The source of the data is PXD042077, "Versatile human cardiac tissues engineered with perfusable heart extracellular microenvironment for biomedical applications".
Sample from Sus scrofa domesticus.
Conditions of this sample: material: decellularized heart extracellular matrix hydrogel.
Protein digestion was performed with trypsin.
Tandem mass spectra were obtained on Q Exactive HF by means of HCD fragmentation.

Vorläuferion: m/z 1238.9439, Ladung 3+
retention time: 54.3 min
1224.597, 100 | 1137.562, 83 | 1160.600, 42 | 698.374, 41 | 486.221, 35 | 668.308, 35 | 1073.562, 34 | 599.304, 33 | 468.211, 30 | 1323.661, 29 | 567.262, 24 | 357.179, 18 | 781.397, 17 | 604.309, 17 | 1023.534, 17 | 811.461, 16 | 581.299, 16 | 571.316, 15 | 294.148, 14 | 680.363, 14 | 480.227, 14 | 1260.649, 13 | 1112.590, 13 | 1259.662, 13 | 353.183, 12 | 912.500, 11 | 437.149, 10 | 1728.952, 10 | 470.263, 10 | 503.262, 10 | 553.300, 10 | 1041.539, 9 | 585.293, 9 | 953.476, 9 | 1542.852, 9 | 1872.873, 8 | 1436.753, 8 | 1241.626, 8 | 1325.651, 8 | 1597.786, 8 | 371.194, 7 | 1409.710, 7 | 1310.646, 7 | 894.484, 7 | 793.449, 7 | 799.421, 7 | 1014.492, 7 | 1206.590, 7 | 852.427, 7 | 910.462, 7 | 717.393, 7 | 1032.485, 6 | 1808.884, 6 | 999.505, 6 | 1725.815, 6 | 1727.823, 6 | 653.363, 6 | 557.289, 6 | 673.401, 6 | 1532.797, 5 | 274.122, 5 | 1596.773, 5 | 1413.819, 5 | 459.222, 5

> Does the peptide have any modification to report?
Yes, modified as follows: carbamidomethylation on C21 and oxidation on M33.

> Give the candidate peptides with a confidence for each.
EIQDIVLTEAESVGSSAIFEC(+57.02)LVSPSTAITSWM(+15.99)K (99%)

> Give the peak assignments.
274.122 (internal C(+57.02)L), 294.148 (y2), 353.183 (b3-18), 357.179 (internal IQD), 371.194 (b3), 437.149 (internal FEC(+57.02)), 468.211 (b4-18), 470.263 (internal IQDI), 480.227 (y3), 486.221 (b4), 503.262 (y4-64), 567.262 (y4), 581.299 (b5-18), 599.304 (b5), 604.309 (y5-64), 668.308 (y5), 680.363 (b6-18), 698.374 (b6), 717.393 (y6-64), 781.397 (y6), 793.449 (b7-18), 811.461 (b7), 852.427 (y7), 894.484 (b8-18), 912.500 (b8), 953.476 (y8), 1023.534 (b9-18), 1041.539 (b9), 1073.562 (y10-64), 1112.590 (b10), 1137.562 (y10), 1160.600 (y11-64), 1206.590 (y11-18), 1224.597 (y11), 1241.626 (b11), 1259.662 (y12-64), 1310.646 (b12-18), 1323.661 (y12), 1409.710 (b13-18), 1436.753 (y13), 1596.773 (y14), 1597.786 (y14 iso1), 1725.815 (y15), 1727.823 (y32-18^2), 1808.884 (y16-64), 1872.873 (y16)

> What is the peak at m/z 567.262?
m/z 567.262 is assigned as y4, that is, the last 4 residues (SWMK), charge 1+.

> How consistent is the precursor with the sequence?
Calc. m/z 1238.9425, error +1.1 ppm.

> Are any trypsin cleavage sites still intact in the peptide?
No missed sites.